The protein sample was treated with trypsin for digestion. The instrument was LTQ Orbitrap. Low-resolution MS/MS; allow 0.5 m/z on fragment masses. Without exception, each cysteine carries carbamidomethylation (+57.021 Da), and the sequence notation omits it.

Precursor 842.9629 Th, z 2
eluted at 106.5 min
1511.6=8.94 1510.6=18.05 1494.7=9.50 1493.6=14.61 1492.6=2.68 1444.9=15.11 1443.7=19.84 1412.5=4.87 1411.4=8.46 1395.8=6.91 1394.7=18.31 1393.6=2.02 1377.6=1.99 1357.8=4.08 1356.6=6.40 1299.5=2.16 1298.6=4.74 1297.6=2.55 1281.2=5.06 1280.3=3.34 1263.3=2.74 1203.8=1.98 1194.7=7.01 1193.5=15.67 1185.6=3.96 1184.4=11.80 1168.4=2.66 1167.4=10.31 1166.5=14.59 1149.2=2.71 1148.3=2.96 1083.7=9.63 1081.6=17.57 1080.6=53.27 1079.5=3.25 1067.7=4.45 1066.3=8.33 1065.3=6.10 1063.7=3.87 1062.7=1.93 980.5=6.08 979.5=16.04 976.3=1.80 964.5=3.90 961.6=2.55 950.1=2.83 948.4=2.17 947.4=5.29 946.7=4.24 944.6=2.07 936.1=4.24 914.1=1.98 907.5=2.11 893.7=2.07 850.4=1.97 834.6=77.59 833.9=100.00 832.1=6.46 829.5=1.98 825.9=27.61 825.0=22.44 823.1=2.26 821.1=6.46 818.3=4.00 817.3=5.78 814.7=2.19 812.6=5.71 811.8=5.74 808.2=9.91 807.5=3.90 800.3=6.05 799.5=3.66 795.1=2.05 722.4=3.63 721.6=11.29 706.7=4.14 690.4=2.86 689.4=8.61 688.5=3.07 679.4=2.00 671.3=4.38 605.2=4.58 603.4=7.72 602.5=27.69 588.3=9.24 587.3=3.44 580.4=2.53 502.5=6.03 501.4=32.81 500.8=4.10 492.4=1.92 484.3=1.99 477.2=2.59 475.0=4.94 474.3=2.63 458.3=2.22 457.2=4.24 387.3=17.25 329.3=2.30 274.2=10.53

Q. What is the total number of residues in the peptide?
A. 14 residues in total.

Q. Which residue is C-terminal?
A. R, that is, arginine.

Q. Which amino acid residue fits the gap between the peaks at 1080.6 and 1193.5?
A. Difference 112.9, in line with leucine or isoleucine (L/I) (residue mass 113.1).

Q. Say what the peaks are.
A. 721.6 is y6, 979.5 is y8, 1080.6 is y9, 1193.5 is y10, 1443.7 is y12, 605.2 is b5, 964.5 is b8, 961.6 is y8-H2O, 474.3 is b4-H2O, 587.3 is b5-H2O, 588.3 is b5-NH3, 688.5 is b6-H2O, 689.4 is b6-NH3, 947.4 is b8-NH3, 833.9 is precursor-H2O 2+, 690.4 is b6-NH3 M+1, 948.4 is b8-NH3 M+1, 980.5 is y8 M+1, 1081.6 is y9 M+1, 1444.9 is y12 M+1

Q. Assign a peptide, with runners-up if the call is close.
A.
  QISYITEELTNIVR(+6) (99%)

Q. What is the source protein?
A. Midasin (MDN1, Q12019), residues 2101 to 2114.

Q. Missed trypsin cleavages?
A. There are none.

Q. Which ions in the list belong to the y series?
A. y6, y8, y9, y10 and y12.